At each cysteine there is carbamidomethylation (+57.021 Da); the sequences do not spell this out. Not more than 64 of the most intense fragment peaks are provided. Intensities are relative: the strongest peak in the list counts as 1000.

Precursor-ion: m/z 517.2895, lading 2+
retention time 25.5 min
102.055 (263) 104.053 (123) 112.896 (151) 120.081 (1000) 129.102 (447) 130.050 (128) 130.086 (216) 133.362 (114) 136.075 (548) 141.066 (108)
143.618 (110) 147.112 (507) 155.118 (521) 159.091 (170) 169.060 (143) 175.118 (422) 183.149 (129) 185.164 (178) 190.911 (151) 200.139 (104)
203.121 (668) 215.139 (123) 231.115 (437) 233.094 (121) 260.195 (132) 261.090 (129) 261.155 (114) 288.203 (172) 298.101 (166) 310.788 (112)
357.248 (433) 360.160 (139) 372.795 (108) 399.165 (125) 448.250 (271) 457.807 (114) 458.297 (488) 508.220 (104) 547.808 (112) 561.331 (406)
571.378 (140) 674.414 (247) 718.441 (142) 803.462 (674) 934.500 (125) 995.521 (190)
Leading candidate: VMEIISSVR (99%)
Modified residues: none; Precursor mass error: +0.7 ppm; Explained intensity: 33%; Cleavages seen: 6 of 8; Species: Anncaliia algerae; Order not fixed by the main ion series: S6-V8
Annotated peaks: y(1)+ 175.118 | y(4)+ 448.250 | y(5)+ 561.331 | y(6)+ 674.414 | y(7)+ 803.462 | y(8)+ 934.500 | b(2)+ 231.115 | b(3)+ 360.160 | a(2)+ 203.121 | immonium E 102.055 | immonium M 104.053

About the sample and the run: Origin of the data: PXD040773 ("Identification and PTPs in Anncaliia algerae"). The specimen is from Anncaliia algerae. The study sought new polar tube proteins of the microsporidian Anncaliia algerae. Polar tubes were purified from germinated spores, and their proteins were extracted in three ways (total extract, SDS extract, and sequential SDS then DTT extract) and identified by LC-MS/MS. Protease used: trypsin. The mass spectrometer used was Q Exactive HF, with HCD as the fragmentation method.